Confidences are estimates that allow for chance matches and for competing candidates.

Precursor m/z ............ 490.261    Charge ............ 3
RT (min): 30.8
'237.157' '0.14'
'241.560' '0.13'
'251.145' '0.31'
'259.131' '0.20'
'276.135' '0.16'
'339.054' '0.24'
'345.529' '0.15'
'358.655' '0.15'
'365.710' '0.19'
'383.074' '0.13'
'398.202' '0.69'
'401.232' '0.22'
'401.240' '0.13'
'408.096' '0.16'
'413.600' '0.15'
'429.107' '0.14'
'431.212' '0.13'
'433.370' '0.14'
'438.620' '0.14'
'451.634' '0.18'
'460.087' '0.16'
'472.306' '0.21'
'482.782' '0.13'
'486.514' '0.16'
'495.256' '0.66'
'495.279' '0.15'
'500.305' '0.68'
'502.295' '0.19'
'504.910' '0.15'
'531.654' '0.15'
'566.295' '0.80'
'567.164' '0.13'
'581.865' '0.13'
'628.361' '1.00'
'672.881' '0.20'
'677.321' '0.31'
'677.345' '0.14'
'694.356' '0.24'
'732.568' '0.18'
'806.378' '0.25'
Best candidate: MRLVQFQAPHLE 0.99
PTMs: none | Chemical formula: C66H105N19O17S | Calculated monoisotopic mass: 1467.7657 Da | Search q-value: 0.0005 | Taxon: Mus musculus | Neutral mass: 1467.761 Da
Fragment ions: 276.135 (int(QF)) | 398.202 (y3) | 401.232 (b3) | 472.306 (a4) | 495.256 (y4) | 500.305 (b4) | 566.295 (y5) | 628.361 (b5) | 677.321 (y6-NH3) | 694.356 (y6)

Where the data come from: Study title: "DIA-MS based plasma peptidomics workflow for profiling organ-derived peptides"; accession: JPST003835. This one is from Mus musculus. Recorded for this sample: material: kidney; extract: endogenous peptide extract. No enzymatic digestion preceded the measurement of these peptides. Data were collected on timsTOF HT.